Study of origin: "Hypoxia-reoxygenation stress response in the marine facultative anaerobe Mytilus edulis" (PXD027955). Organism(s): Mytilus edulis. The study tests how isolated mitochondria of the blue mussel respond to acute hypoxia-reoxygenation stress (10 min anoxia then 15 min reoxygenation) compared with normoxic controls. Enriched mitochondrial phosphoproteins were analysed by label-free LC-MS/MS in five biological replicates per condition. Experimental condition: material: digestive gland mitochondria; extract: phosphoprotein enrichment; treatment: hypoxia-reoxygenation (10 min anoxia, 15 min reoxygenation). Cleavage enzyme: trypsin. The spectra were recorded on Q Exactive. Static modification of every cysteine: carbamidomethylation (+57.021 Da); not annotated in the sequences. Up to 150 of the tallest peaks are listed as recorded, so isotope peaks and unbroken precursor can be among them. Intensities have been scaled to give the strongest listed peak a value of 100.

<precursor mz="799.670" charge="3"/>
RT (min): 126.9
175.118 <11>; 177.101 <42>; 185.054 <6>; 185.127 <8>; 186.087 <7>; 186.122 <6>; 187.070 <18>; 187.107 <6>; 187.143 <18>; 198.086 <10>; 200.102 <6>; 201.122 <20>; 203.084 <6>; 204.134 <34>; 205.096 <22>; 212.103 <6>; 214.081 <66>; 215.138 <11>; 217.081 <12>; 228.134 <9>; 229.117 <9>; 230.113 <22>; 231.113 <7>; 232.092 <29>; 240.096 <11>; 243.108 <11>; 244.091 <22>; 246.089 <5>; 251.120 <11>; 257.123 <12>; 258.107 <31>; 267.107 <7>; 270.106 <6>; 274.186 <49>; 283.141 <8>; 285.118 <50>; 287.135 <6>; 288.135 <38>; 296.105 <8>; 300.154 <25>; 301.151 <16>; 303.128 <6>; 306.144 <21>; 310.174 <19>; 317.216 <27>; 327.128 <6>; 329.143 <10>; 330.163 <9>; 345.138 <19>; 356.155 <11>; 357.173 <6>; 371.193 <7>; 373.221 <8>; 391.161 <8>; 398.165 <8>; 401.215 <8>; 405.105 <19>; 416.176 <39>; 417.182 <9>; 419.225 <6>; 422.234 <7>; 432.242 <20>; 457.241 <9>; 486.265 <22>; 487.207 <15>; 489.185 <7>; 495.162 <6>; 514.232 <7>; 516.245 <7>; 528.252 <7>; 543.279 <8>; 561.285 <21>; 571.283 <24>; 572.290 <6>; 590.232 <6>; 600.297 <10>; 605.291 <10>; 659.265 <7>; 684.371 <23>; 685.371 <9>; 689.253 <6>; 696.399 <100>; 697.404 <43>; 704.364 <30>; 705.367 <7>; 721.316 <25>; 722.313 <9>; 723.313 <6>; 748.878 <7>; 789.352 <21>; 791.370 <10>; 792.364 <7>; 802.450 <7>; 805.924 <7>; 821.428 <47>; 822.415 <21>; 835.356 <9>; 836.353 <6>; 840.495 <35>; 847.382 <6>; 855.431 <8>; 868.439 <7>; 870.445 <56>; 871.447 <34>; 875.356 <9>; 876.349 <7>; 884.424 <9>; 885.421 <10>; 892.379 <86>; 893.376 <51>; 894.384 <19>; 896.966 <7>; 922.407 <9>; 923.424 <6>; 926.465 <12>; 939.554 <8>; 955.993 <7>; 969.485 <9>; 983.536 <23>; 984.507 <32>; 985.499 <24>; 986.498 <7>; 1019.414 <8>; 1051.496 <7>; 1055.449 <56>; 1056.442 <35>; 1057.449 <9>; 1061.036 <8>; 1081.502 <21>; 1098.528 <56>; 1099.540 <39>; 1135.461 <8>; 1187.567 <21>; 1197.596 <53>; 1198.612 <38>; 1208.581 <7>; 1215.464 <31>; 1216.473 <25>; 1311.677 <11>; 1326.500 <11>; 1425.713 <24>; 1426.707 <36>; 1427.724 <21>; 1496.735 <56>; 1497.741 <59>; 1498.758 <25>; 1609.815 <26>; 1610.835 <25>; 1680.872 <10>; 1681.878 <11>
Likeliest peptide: GFTLDQFMNQCYGNCEDLGK - near certain, 99%
Mods: only the fixed ones
Elemental formula: C101H149N27O35S3
Monoisotopic mass: 2395.9872 Da
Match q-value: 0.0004
Fragment annotation: y8 at 892.379, y9 at 1055.449, y8 iso1 at 893.376, a2 at 177.101, b3-H2O at 288.135, y2 at 204.134, y10 at 1215.464, y3 at 317.216, y6 at 721.316, y10 iso1 at 1216.473, b2 at 205.096, b3 at 306.144, y5 at 561.285, y4 at 432.242, y8 iso2 at 894.384, internal CED at 405.105, y11-NH3 at 1326.500, b7-H2O at 791.370, y7 at 835.356, internal TLD at 330.163, b8-H2O at 922.407, y8-NH3 at 875.356, y6 iso1 at 722.313, y5-H2O at 543.279, internal DQF at 391.161, b4-H2O at 401.215, b5-H2O at 516.245, b7-NH3 at 792.364, y2-H2O at 186.122, y6 iso2 at 723.313, y2-NH3 at 187.107, y7 iso1 at 836.353, internal CYGN at 495.162, b4 at 419.225, internal LDQ at 357.173
Further peaks fit a co-eluting peptide: SGSAADTQAIADIVNYHLNFYK (3+), giving b3 at 232.092, b4 at 303.128, y2 at 310.174, y3 at 457.241, y4 at 571.283, y5 at 684.371, y6 at 821.428, y8 at 1098.528, y9 at 1197.596, y11 at 1425.713, y14 at 1680.872